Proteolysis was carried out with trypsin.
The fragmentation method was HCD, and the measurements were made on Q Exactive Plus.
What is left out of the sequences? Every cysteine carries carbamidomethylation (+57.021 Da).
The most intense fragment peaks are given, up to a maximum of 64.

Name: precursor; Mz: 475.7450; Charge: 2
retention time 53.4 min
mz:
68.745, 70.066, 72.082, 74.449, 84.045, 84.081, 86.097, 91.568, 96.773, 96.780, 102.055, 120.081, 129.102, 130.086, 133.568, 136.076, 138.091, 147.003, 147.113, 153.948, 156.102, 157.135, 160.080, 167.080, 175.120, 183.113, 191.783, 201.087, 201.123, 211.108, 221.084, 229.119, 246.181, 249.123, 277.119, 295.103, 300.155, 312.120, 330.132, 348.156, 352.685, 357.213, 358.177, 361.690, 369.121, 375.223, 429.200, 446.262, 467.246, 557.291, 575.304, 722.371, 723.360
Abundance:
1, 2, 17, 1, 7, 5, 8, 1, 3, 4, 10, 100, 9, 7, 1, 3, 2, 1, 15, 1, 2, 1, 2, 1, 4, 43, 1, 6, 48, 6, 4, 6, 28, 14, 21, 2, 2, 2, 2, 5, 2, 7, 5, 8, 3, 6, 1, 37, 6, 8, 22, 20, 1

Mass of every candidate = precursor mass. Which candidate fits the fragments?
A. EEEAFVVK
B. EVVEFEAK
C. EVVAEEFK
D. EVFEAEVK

(D)

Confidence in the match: 0.99
Matched peaks: 72.082 (imm. V) | 84.045 (imm. E-H2O) | 84.081 (imm. K-NH3) | 102.055 (a1) | 120.081 (imm. F) | 129.102 (y1-H2O) | 130.086 (y1-NH3) | 147.113 (y1) | 201.087 (int EA) | 201.123 (a2) | 211.108 (b2-H2O) | 229.119 (b2) | 246.181 (y2) | 249.123 (int FE-CO) | 277.119 (int FE) | 300.155 (int AEV) | 312.120 (int EAE-H2O) | 330.132 (int EAE) | 348.156 (int FEA) | 352.685 (y6-H2O^2) | 357.213 (y3-H2O) | 358.177 (b3-H2O) | 361.690 (y6^2) | 375.223 (y3) | 429.200 (int EAEV) | 446.262 (y4) | 557.291 (y5-H2O) | 575.304 (y5) | 722.371 (y6)